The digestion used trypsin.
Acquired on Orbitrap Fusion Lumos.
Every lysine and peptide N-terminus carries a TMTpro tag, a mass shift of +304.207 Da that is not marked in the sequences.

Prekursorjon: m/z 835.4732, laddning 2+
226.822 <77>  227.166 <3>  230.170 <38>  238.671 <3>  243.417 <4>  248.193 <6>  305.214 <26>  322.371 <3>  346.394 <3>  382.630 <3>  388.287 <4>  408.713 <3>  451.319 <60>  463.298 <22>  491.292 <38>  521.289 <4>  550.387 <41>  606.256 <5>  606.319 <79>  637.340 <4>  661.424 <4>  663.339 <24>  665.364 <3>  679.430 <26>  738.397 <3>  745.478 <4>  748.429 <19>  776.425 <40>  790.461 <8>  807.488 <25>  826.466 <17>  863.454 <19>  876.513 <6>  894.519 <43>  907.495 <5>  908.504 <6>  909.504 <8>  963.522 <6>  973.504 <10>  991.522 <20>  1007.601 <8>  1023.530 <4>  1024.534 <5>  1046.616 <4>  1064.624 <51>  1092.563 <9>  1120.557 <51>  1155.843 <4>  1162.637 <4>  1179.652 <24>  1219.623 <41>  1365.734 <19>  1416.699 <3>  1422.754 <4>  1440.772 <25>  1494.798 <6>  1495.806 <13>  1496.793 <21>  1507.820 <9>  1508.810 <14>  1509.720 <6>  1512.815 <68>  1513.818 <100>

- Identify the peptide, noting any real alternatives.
  1. WDGLSQEVK (confidence 99%)

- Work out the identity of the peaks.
  cleaved tag 305.214
y1 451.319
a1 463.298
b1 491.292
y2 550.387
b2 606.319
y3-H2O 661.424
b3 663.339
y3 679.430
a4 748.429
b4 776.425
y4-NH3 790.461
y4 807.488
prec-H2O 2+ 826.466
b5 863.454
y5-H2O 876.513
y5 894.519
a6 963.522
b6-H2O 973.504
b6 991.522
y6 1007.601
y7-H2O 1046.616
y7 1064.624
a7 1092.563
b7 1120.557
y8 1179.652
b8 1219.623

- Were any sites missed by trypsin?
  No, none.